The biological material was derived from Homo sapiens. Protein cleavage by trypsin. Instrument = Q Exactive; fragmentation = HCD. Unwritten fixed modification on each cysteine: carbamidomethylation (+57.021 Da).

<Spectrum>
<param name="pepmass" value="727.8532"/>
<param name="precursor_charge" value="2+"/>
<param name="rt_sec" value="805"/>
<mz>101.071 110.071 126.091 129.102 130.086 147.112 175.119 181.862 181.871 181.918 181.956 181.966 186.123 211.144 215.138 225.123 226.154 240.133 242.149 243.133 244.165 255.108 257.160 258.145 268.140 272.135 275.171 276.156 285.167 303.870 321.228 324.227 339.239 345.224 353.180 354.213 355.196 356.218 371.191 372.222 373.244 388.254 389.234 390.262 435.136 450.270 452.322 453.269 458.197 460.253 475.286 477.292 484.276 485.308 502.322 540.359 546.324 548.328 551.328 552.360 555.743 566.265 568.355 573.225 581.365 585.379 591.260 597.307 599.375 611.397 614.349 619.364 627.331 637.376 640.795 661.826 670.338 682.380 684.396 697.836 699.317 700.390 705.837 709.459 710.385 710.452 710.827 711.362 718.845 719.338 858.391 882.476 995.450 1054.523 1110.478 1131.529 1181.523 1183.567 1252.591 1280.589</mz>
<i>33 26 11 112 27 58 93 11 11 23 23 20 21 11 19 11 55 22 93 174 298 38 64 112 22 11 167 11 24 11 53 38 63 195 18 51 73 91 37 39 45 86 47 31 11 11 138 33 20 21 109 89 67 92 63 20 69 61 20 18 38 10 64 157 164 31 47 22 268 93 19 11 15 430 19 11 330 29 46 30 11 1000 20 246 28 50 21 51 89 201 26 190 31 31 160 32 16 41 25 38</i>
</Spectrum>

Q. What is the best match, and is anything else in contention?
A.
  DREGDTALHDAVR (0.99)

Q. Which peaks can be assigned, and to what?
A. immonium H = 110.071 | y1 = 175.119 | b2-NH3 = 255.108 | y2-NH3 = 257.160 | b2 = 272.135 | y3 = 345.224 | b4 = 458.197 | y4 = 460.253 | b10++ = 555.743 | b5 = 573.225 | b11++ = 591.260 | y5 = 597.307 | b12++ = 640.795 | y12-NH3++ = 661.826 | y12++ = 670.338 | parent-H2O++ = 718.845 | parent-NH3++ = 719.338 | b8 = 858.391 | y8 = 882.476 | b9 = 995.450 | y10 = 1054.523 | b10 = 1110.478 | b11 = 1181.523 | y11 = 1183.567 | a12 = 1252.591 | b12 = 1280.589